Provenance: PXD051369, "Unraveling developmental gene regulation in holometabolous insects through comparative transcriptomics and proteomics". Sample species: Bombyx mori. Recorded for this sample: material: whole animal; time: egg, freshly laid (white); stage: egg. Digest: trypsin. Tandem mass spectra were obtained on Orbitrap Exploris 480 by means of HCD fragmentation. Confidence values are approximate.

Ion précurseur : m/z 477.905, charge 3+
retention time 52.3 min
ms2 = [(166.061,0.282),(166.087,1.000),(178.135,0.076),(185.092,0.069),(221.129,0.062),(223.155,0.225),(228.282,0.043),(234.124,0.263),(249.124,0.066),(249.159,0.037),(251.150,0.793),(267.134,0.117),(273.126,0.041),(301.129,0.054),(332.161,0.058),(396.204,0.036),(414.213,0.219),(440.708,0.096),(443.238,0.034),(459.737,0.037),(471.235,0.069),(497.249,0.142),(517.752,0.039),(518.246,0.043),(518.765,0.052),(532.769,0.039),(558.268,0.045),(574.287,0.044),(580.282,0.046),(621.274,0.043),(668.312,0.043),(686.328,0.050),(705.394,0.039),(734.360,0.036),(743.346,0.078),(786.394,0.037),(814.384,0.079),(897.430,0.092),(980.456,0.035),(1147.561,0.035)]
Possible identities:
1. LHYIGHSQGATTF	confident
Mods: none
Chemical formula: C65H94N18O19
Monoisotopic mass: 1430.6943 Da
Explained intensity: 61%
Backbone bonds with an ion: 6 of 12
Protein match: Egg-specific protein (693022, Q17219)
Neutral mass: 1430.693 Da
Fragment assignments:
- 166.087: y1
- 251.150: b2
- 223.155: a2
- 414.213: b3
- 497.249: b9++
- 267.134: y2
- 471.235: internal HYIG
- 249.124: y2-H2O
- 301.129: internal HY
- 574.287: b11-H2O++
- 532.769: b10++
- 459.737: b8-H2O++
- 396.204: b3-H2O
- 1147.561: b11-H2O